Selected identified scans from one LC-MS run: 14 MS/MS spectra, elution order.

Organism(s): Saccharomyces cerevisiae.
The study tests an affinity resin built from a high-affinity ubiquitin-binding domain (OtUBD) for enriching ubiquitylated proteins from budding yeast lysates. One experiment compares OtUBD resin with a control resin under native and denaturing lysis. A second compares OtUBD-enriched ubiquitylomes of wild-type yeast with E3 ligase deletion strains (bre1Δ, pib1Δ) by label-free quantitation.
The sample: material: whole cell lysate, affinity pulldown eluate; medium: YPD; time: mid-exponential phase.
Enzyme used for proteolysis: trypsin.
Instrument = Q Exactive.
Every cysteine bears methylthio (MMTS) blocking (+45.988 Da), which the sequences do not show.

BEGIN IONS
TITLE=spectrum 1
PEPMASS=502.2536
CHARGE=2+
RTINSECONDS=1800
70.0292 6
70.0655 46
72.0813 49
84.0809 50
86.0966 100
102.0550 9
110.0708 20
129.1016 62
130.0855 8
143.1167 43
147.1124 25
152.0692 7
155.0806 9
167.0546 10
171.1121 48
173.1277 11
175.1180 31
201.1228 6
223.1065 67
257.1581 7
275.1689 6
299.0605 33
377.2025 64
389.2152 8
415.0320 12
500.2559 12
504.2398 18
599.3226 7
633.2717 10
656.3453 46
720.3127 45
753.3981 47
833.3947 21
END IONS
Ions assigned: 175.1180 y1; 500.2559 y4; 599.3226 y5; 656.3453 y6; 753.3981 y7; 377.2025 y7++; 504.2398 b5; 223.1065 a2; 155.0806 internal PG; 70.0655 immonium P; 72.0813 immonium V; 110.0708 immonium H
Proposed sequence: SYPGVSHTR
Est. probability: 95%

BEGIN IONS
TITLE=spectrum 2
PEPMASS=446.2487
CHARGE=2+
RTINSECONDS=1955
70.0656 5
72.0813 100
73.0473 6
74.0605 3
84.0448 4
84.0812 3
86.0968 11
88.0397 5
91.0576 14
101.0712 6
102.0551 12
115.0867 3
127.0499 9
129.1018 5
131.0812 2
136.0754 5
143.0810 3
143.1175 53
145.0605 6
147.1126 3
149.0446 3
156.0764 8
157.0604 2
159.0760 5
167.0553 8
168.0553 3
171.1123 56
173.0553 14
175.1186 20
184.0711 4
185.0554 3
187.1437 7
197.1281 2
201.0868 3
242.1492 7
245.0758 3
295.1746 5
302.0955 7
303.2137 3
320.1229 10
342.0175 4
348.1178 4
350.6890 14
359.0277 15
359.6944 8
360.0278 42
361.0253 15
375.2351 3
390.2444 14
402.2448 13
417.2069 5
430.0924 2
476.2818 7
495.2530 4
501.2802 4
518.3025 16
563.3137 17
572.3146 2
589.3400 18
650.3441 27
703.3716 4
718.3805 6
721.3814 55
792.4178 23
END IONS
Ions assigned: 175.1186 y1; 375.2351 y3; 476.2818 y4; 563.3137 y5; 650.3441 y6; 721.3814 y7; 792.4178 y8; 171.1123 b2; 242.1492 b3; 703.3716 y7-H2O; 143.1175 a2; 115.0867 internal AA-CO; 131.0812 internal AS-CO; 143.0810 internal AA; 159.0760 internal AS; 72.0813 immonium V; 74.0605 immonium T; 86.0968 immonium L/I
Proposed sequence: VAASSTSLR
Est. probability: 99%

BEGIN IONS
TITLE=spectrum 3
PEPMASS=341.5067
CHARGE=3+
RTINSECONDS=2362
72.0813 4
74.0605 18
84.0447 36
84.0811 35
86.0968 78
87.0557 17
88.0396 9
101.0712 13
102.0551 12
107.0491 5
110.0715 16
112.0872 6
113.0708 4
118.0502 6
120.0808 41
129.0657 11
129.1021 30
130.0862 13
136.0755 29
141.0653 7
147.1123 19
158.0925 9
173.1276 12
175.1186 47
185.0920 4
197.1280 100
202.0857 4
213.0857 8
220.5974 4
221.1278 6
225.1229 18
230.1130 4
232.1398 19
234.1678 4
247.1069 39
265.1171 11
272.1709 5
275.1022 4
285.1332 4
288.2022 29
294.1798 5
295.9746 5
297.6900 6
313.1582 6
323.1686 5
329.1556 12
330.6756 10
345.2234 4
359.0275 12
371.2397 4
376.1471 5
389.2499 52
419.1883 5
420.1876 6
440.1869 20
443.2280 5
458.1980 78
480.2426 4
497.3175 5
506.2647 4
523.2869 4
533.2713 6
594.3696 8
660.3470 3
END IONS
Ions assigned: 147.1123 y1; 74.0605 y1++; 294.1798 y2; 523.2869 y4; 660.3470 y5; 330.6756 y5++; 129.1021 y1-H2O; 130.0862 y1-NH3; 506.2647 y4-NH3; 87.0557 a1; 84.0447 immonium Q-NH3; 84.0811 immonium K-NH3; 101.0712 immonium Q; 110.0715 immonium H; 120.0808 immonium F
Proposed sequence: NTFHQTFK
Est. probability: 90%

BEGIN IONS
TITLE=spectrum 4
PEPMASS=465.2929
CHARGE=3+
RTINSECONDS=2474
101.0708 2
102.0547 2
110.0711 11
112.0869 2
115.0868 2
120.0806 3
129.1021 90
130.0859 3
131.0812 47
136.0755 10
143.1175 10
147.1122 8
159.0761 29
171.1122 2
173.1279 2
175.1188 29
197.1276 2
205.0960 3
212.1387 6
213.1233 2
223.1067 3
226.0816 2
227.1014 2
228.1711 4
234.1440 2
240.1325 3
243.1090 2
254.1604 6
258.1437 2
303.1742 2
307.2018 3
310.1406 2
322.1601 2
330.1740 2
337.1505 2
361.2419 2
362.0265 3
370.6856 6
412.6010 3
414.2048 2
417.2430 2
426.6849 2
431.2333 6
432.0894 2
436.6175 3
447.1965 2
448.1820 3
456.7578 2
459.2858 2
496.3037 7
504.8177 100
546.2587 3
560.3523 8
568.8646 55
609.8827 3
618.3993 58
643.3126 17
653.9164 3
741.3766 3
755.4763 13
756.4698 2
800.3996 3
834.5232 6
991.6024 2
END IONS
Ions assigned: 175.1188 y1; 417.2430 y3; 755.4763 y6; 504.8177 y8++; 568.8646 y9++; 618.3993 y10++; 412.6010 y10+++; 653.9164 y11++; 159.0761 b2; 258.1437 b3; 991.6024 y8-NH3; 496.3037 y8-NH3++; 560.3523 y9-NH3++; 609.8827 y10-NH3++; 240.1325 b3-H2O; 131.0812 a2; 459.2858 p-H2O+++; 143.1175 internal AV-CO; 171.1122 internal AV; 228.1711 internal VK; 254.1604 internal PR; 102.0547 immonium E; 112.0869 immonium R-NH3
Proposed sequence: SAVKPRPLKLER
Est. probability: 99%

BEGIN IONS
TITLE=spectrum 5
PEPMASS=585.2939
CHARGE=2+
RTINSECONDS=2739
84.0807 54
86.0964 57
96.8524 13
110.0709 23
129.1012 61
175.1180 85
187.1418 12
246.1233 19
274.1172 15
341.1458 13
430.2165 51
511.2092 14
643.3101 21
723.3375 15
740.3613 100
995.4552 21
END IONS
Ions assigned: 175.1180 y1; 643.3101 y6; 740.3613 y7; 274.1172 b2; 430.2165 b3; 995.4552 b9; 723.3375 y7-NH3; 246.1233 a2
Proposed sequence: SWRPPQAGDR
Est. probability: 90%

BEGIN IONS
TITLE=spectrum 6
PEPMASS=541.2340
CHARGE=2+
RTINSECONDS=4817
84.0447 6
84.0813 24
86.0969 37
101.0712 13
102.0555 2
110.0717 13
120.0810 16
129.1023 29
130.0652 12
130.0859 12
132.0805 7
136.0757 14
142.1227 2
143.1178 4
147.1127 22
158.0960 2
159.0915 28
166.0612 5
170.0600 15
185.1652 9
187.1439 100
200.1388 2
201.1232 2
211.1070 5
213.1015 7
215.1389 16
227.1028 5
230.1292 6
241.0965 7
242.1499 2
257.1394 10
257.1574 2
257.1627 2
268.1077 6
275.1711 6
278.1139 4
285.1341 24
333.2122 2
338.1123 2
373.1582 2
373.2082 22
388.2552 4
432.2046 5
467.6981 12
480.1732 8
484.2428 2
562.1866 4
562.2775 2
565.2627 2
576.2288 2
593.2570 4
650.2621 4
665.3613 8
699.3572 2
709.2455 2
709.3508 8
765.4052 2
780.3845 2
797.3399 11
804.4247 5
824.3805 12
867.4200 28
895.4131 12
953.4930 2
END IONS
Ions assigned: 147.1127 y1; 373.2082 y3; 650.2621 y5; 467.6981 y7++; 285.1341 b2; 432.2046 b3; 129.1023 y1-H2O; 130.0859 y1-NH3; 484.2428 y4-NH3; 257.1394 a2; 562.1866 internal HFCQ; 84.0447 immonium E-H2O; 84.0813 immonium K-NH3; 101.0712 immonium Q; 102.0555 immonium E; 110.0717 immonium H; 120.0810 immonium F
Proposed sequence: FHFCQPEK
Est. probability: 99%
Probably co-isolated: WADFNDSVK [z=2] - 333.2122 y3; 709.3508 y6; 824.3805 y7; 895.4131 y8

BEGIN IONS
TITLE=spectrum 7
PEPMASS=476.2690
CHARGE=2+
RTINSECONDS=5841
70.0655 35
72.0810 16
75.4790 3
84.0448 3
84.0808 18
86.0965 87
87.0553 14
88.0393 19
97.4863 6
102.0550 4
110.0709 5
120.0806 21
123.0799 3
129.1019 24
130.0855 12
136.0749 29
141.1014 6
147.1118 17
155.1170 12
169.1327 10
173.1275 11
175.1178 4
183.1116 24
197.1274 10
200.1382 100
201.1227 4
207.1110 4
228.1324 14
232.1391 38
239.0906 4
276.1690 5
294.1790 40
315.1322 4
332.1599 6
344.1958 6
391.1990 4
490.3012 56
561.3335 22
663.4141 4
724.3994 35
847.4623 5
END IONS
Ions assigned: 147.1118 y1; 294.1790 y2; 490.3012 y4; 561.3335 y5; 724.3994 y6; 228.1324 b2; 391.1990 b3; 129.1019 y1-H2O; 130.0855 y1-NH3; 276.1690 y2-H2O; 87.0553 a1; 200.1382 a2; 169.1327 internal PV-CO; 197.1274 internal PV; 332.1599 internal YAP; 344.1958 internal PVF; 70.0655 immonium P; 72.0810 immonium V; 84.0808 immonium K-NH3; 86.0965 immonium L/I; 120.0806 immonium F; 136.0749 immonium Y
Proposed sequence: NLYAPVFK
Est. probability: 99%

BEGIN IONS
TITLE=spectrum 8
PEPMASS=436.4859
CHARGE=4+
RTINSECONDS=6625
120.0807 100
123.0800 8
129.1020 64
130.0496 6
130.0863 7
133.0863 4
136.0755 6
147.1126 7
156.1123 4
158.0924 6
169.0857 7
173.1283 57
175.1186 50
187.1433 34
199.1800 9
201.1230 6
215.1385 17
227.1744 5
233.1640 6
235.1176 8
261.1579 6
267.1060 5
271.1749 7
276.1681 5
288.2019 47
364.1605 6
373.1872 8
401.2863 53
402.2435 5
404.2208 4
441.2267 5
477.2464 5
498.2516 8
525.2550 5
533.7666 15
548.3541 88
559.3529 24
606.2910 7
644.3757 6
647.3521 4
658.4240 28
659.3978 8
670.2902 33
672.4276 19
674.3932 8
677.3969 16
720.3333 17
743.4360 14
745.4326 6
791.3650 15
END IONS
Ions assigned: 175.1186 y1; 288.2019 y2; 401.2863 y3; 548.3541 y4; 677.3969 y5; 276.1681 b2; 441.2267 b7++; 498.2516 b8++; 533.7666 b9++; 158.0924 y1-NH3; 271.1749 y2-NH3; 525.2550 b9-NH3++; 199.1800 internal LL-CO; 227.1744 internal LL; 233.1640 internal FL-CO; 235.1176 internal PH; 261.1579 internal FL; 267.1060 internal HE; 364.1605 internal PHE; 477.2464 internal PHEL; 606.2910 internal PHELE; 720.3333 internal PHELEN; 120.0807 immonium F
Proposed sequence: FKPHELENAEFLLR
Est. probability: 98%

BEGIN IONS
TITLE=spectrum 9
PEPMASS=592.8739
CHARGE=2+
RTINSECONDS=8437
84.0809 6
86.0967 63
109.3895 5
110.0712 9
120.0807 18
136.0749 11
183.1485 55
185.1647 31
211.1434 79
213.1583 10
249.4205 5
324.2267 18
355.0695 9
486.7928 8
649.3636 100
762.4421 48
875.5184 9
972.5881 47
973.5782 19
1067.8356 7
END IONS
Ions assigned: 649.3636 y5; 762.4421 y6; 875.5184 y7; 972.5881 y8; 486.7928 y8++; 213.1583 b2; 185.1647 a2; 183.1485 internal PI-CO; 211.1434 internal PI; 324.2267 internal PIL; 86.0967 immonium L/I; 136.0749 immonium Y
Proposed sequence: IVPILPYITR
Est. probability: 90%

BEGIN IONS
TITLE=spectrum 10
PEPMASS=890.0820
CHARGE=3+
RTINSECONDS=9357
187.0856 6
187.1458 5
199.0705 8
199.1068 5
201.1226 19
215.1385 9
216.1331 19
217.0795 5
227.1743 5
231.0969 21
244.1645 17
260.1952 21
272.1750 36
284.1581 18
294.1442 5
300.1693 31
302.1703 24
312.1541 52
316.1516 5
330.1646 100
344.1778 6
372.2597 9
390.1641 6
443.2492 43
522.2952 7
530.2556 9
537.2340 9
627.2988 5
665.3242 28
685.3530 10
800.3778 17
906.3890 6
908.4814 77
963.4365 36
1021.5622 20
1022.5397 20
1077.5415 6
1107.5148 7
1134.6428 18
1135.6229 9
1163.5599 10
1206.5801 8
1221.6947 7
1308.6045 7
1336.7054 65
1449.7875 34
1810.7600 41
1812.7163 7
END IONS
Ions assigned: 260.1952 y2; 522.2952 y4; 685.3530 y5; 800.3778 y6; 963.4365 y7; 1163.5599 y9; 1810.7600 y16; 300.1693 b2; 530.2556 b4; 272.1750 a2; 312.1541 internal ELS-H2O; 330.1646 internal ELS; 344.1778 internal TEL
Proposed sequence: IWTELSKPAGCEGSSLYDYFDLK
Est. probability: 90%

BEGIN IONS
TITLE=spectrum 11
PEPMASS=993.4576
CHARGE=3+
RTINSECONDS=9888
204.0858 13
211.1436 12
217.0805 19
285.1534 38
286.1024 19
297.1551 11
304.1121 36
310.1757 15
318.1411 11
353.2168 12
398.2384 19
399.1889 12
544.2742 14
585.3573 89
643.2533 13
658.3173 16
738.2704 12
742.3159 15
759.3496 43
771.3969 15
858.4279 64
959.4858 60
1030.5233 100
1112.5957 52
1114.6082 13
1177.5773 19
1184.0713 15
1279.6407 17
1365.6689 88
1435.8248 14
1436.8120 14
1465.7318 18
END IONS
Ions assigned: 310.1757 y2; 544.2742 y4; 658.3173 y5; 771.3969 y6; 858.4279 y7; 959.4858 y8; 1030.5233 y9; 1177.5773 y10; 1365.6689 y12; 217.0805 b2; 304.1121 b3; 759.3496 b7; 286.1024 b3-H2O; 399.1889 b4-H2O; 643.2533 b6-NH3; 742.3159 b7-NH3
Proposed sequence: TDSIENVFDYDNTVSTFATSLNSFYK
Est. probability: 90%

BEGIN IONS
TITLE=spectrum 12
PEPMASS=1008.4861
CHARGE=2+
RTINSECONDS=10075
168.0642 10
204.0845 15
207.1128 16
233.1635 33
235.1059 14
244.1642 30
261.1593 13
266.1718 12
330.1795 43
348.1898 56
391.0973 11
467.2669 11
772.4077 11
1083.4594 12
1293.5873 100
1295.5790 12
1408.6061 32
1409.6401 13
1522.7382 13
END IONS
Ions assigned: 244.1642 y2; 1083.4594 y9; 1293.5873 y11; 1408.6061 y12; 261.1593 b2; 348.1898 b3; 330.1795 b3-H2O; 233.1635 a2; 207.1128 internal FS-CO; 235.1059 internal FS
Proposed sequence: LFSFLDPLNYGNICEPK
Est. probability: 90%

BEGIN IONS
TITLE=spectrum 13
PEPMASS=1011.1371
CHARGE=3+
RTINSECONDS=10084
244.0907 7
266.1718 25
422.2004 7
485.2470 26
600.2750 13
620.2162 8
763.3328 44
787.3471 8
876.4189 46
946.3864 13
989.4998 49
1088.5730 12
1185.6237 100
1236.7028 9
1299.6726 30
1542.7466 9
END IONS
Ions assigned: 485.2470 y3; 600.2750 y4; 763.3328 y5; 876.4189 y6; 989.4998 y7; 1088.5730 y8; 1185.6237 y9; 1299.6726 y10; 1542.7466 y12; 946.3864 b10; 244.0907 internal NE
Proposed sequence: EALGSMGNDAPLACLNENPVLLYDYFR
Est. probability: 90%

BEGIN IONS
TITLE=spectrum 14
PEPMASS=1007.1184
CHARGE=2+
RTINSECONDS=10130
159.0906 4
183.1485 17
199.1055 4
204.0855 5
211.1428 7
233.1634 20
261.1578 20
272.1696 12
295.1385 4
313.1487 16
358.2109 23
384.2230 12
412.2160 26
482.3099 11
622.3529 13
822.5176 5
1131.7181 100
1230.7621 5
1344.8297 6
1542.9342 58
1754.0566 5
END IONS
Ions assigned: 272.1696 y2; 482.3099 y4; 822.5176 y7; 1131.7181 y10; 1344.8297 y12; 1542.9342 y14; 261.1578 b2; 358.2109 b3; 233.1634 a2; 183.1485 internal PL-CO; 199.1055 internal PT; 211.1428 internal PL; 295.1385 internal PTN-H2O; 313.1487 internal PTN; 412.2160 internal PTNV; 622.3529 internal PLPTNV
Proposed sequence: IFPLPTNVPIVNILPIPR
Est. probability: 90%